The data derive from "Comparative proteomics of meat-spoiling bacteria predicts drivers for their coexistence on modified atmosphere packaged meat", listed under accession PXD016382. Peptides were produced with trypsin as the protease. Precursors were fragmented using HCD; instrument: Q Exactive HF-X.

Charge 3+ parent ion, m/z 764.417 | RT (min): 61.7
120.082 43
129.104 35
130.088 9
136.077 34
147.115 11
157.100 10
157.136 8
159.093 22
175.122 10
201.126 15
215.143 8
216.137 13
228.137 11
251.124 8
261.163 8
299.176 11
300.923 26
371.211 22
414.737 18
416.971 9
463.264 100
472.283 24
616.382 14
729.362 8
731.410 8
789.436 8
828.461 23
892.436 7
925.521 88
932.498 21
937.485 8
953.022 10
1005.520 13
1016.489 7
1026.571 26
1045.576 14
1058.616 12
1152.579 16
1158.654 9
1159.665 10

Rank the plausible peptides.
SKMPEGVYIFLTPPDLTNLR (very strong, 99%)

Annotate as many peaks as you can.
120.082	Imm-F
129.104	int(GV-CO)
136.077	Imm-Y
157.100	int(GV)
175.122	y1+
215.143	int(LT)
216.137	b2+
228.137	int(NL)
261.163	int(IF)
414.737	y7++
463.264	y8++
616.382	y5+
729.362	b7+
731.410	y6+
828.461	y7+
892.436	b8+
925.521	y8+
1005.520	b9+
1026.571	y9+
1152.579	b10+

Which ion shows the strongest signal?
The peak at m/z 463.264 is the ion y8++, which here means the last 8 residues (PPDLTNLR), charge 2+.

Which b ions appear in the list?
b2, b7, b8, b9 and b10.

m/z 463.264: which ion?
m/z 463.264 is due to y8++, that is, the last 8 residues (PPDLTNLR), charge 2+.